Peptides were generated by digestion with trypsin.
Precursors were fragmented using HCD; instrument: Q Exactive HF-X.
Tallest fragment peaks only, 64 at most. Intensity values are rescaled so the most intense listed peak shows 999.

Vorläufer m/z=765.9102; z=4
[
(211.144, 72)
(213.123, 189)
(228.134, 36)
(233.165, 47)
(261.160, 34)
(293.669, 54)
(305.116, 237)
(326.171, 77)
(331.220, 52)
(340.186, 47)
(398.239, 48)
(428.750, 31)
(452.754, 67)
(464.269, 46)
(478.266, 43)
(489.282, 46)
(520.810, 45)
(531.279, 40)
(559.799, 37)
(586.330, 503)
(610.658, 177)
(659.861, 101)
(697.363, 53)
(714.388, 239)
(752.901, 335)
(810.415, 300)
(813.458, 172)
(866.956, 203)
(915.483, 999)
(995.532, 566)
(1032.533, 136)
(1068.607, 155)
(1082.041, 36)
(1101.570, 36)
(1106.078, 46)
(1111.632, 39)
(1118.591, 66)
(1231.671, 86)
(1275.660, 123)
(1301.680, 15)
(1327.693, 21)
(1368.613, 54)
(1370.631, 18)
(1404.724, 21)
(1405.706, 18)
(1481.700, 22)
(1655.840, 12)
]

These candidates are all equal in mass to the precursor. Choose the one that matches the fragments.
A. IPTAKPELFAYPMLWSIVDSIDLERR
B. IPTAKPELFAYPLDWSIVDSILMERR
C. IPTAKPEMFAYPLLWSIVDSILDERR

The answer is B. Matched fragment ions of the b and y series: 10 for A, 15 for B and 3 for C.

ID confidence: near certain
Peak identities: b16^2 at 915.483 | y12^2 at 752.901 | y13^2 at 810.415 | y14^2 at 866.956 | y15^3 at 610.658 | b10 at 1068.607 | y17^2 at 1032.533 | y21^2 at 1275.660 | y11^2 at 659.861 | b11 at 1231.671 | internal-PLD at 326.171 | b2 at 211.144 | y7^2 at 452.754 | y9 at 1118.591 | y2 at 331.220 | internal-PTAK at 398.239 | internal-LF-CO at 233.165 | internal-PEL at 340.186 | y9^2 at 559.799 | y9-NH3 at 1101.570 | internal-LF at 261.160 | y11-NH3 at 1301.680